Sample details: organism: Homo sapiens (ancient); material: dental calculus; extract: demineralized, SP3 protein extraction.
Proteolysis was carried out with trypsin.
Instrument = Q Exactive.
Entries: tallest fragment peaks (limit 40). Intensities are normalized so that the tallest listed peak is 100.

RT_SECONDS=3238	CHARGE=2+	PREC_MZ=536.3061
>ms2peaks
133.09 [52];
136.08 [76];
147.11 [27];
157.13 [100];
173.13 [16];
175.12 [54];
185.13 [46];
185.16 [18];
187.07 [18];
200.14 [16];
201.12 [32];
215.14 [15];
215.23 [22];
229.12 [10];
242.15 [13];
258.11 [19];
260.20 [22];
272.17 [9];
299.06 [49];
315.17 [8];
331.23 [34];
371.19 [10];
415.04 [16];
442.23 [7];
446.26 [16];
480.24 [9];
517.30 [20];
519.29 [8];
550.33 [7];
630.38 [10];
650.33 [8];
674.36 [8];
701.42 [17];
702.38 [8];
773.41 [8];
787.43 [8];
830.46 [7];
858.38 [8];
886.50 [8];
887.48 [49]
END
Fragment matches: 260.20 is y2 +KI | 331.23 is y3 +A | 446.26 is y4 +N[+0.9840] | 517.30 is y5 +A | 630.38 is y6 +L | 701.42 is y7 +A | 830.46 is y8 +E | 887.48 is y9 +G | 185.13 is b2 +AL | 242.15 is b3 +G | 371.19 is b4 +E | 442.23 is b5 +A | 157.13 is a2 | 258.11 is internal GEA | 315.17 is internal N[+0.9840]AK
Best candidate: ALGEALAN[+0.9840]AKI (prob. 99%)
PTMs: deamidation on N8 | Chemical formula: C47H82N12O16 | Theoretical neutral mass: 1070.5972 Da | Precursor mass error: +0.4 ppm | Intensity explained: 43% | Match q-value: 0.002 | Observed mass: 1070.598 Da | Order not fixed by the main ion series: A1-L2, K10-I11